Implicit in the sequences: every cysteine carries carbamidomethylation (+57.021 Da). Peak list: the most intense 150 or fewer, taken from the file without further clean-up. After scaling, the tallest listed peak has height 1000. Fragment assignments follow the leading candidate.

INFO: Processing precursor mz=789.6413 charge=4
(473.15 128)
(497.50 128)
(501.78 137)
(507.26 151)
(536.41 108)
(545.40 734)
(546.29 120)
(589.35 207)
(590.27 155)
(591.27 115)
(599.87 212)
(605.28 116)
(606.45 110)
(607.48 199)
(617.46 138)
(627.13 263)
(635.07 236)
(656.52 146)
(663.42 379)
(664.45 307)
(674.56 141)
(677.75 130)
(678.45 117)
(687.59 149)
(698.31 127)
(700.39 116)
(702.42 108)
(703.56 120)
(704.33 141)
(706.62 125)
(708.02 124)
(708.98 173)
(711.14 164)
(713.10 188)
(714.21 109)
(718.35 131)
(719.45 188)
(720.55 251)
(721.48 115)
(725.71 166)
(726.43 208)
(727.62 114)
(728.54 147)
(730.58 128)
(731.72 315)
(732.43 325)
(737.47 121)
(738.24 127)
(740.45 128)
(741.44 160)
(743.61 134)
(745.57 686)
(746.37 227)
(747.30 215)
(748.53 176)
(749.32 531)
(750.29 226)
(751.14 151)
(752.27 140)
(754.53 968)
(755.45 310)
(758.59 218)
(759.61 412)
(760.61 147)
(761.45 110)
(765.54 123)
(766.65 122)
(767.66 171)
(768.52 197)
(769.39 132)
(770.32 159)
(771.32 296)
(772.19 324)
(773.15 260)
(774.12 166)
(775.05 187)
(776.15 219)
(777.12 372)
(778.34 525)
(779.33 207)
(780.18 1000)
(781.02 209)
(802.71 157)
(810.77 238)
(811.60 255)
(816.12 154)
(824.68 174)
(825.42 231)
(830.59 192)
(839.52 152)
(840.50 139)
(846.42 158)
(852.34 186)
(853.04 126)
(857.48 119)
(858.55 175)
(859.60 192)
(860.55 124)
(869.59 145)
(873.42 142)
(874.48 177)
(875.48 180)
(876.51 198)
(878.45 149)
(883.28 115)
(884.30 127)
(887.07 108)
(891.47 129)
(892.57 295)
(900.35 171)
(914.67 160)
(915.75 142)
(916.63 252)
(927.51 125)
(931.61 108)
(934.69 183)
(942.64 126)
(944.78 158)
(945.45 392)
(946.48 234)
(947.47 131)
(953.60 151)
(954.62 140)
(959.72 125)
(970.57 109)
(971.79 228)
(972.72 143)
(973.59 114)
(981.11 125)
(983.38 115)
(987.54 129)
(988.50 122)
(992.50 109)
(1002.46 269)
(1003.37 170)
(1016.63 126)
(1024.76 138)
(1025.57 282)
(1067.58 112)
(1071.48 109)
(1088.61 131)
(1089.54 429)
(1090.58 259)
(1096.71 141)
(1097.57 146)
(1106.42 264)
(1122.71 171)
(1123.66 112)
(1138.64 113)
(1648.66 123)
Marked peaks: y4 at 507.26; y6 +GV at 663.42; y7 +D at 778.34; y8 +L at 891.47; y9 +T at 992.50; y10 +P at 1089.54; y10++ at 545.40; y14++ at 754.53; y16++ +YL at 892.57; b7 at 749.32; b8 +P at 846.42; b9 +V at 945.45; b10 +G at 1002.46; b15++ at 768.52; y5-NH3 at 589.35; y8-NH3 at 874.48; b15-H2O++ at 759.61; b17++ or y8-H2O at 873.42; b7 13C at 750.29; y7 13C at 779.33; b9 13C at 946.48; b10 13C at 1003.37; y10 13C at 1090.58
Assignment: YGLETANPVGPDGTYLPGTYPTLDGVNVFK - probable, 90%
Elemental formula: C145H215N33O46
Explained intensity: 25%
Bonds covered: 13 of 29
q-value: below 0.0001
Measured neutral mass: 3154.536 Da

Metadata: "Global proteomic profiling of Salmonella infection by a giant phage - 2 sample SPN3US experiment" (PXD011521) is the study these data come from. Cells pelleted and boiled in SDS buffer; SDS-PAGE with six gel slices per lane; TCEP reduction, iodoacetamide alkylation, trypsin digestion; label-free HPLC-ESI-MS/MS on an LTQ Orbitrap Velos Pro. Digestion protease: trypsin. Data were collected on LTQ Orbitrap Velos. Fragments were measured at unit resolution, so match them within 0.5 m/z.